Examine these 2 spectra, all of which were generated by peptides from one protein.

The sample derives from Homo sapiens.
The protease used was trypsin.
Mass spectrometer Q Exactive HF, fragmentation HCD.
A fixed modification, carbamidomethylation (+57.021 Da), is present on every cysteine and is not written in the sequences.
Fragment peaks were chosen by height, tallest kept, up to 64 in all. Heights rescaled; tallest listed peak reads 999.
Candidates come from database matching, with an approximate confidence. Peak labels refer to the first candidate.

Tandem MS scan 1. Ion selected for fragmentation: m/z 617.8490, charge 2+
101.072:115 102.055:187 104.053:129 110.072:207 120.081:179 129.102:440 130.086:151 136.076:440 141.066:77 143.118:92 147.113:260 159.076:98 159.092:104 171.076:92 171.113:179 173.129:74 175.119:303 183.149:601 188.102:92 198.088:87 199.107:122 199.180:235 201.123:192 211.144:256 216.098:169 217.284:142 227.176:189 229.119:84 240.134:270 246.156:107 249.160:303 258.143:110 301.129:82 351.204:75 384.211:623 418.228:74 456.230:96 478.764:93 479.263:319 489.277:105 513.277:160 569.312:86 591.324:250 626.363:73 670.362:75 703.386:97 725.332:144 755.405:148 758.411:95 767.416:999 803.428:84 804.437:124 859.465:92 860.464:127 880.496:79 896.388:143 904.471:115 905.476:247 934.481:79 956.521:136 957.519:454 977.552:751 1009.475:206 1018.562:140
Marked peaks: {"immonium H": 110.072, "b2-H2O+": 141.066, "b2+": 159.076, "y1+": 175.119, "b3-H2O+": 240.134, "b3+": 258.143, "y7++": 384.211, "y4+": 456.230, "y9++": 489.277, "y5+": 569.312, "y6+": 670.362, "y7+": 767.416, "y8+": 880.496, "y9+": 977.552}
Interpretation: GTVPLPTISGHR - 99%

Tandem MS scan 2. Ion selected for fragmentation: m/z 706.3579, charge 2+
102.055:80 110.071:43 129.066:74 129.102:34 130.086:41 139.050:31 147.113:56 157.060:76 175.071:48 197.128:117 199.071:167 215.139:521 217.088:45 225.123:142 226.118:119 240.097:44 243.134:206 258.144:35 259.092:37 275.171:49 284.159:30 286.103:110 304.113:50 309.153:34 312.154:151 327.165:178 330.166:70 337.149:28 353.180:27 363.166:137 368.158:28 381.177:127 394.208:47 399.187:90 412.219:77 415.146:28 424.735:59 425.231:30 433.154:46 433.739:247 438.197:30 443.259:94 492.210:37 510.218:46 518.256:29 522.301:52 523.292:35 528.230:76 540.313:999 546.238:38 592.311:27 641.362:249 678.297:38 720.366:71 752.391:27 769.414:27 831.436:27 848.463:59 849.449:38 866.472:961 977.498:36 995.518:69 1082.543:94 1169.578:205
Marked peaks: {"a1+": 102.055, "y1-H2O+": 129.102, "y1-NH3+": 130.086, "y1+": 147.113, "internal-SS-H2O": 157.060, "internal-SS": 175.071, "a2+": 215.139, "b2-H2O+": 225.123, "internal-PQ": 226.118, "b2+": 243.134, "y2-NH3+": 258.144, "y2+": 275.171, "internal-SSE-H2O": 286.103, "internal-SSE": 304.113, "internal-PQT-H2O": 309.153, "b3-H2O+": 312.154, "internal-PQT": 327.165, "b3+": 330.166, "internal-PPAQ": 394.208, "b4-H2O+": 399.187, "y8-H2O++": 424.735, "y8-NH3++": 425.231, "y8++": 433.739, "y4+": 443.259, "y5-NH3+": 523.292, "b5-H2O+": 528.230, "y5+": 540.313, "b5+": 546.238, "internal-PQTPPA": 592.311, "y6+": 641.362, "y7-NH3+": 752.391, "y7+": 769.414, "y8-H2O+": 848.463, "y8-NH3+": 849.449, "y8+": 866.472, "y9-H2O+": 977.498, "y9+": 995.518, "y10+": 1082.543, "y11+": 1169.578}
Interpretation: ELSSEPQTPPAQK - 99%

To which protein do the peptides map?
Microtubule-associated protein 1A (MAP1A, P78559).